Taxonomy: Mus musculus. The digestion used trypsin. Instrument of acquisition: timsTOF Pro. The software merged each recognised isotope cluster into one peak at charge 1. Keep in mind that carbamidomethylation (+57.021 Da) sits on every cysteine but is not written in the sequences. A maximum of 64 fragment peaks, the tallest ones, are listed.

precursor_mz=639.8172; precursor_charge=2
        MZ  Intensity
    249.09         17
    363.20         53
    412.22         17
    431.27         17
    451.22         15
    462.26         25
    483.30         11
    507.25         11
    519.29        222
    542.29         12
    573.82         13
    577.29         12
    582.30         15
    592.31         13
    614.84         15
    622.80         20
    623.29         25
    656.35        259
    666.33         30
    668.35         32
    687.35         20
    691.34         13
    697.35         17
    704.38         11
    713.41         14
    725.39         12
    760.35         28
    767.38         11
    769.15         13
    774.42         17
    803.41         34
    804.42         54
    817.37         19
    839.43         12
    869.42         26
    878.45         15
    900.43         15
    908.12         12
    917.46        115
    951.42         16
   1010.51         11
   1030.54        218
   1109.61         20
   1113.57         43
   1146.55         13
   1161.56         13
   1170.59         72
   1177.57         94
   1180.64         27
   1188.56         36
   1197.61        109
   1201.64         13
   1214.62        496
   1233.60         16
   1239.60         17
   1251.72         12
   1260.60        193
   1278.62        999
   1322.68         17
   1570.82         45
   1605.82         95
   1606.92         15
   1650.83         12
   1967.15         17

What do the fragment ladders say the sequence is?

With a charge of 2+, the precursor at m/z 639.8172 amounts to 1277.620 Da as a neutral molecule.

y series read C-terminus first; origin at water plus a proton (19.018):
y 363.20: +344.18 = a gap (residues unknown)
y 462.26: +99.06 = V
y 519.29: +57.03 = G
y 656.35: +137.06 = H
y 803.41: +147.06 = F
y 917.46: +114.05 = N
y 1030.54: +113.08 = L/I
y 1177.57: +147.03 = M(+15.99)
Spacing between the final y ion and MH+: 101.06 = T

Starting from a proton (1.007), the b series reads from the N-terminus:
b2 249.09: +248.08 = a mass that would fit M(+15.99) + T
b 623.29: +374.20 = a gap (residues unknown)
b 760.35: +137.06 = H
b 817.37: +57.02 = G

Partial sequence: TM(+15.99)LNFHGV(344.18 Da). L = Leu or Ile.

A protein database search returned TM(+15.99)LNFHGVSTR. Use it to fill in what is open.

STR weighs 344.181, for the gap of 344.18.
Whole peptide: calculated 1277.619 Da, measured 1277.620.

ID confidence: 99%
Annotation: b2 = 249.09, y3 = 363.20, b4-CH4SO = 412.22, y4 = 462.26, y5 = 519.29, b5 = 623.29, y6 = 656.35, b6 = 760.35, y7 = 803.41, b7 = 817.37, y8-NH3 = 900.43, y8 = 917.46, y9 = 1030.54, y10-CH4SO = 1113.57, y10 = 1177.57, p = 1278.62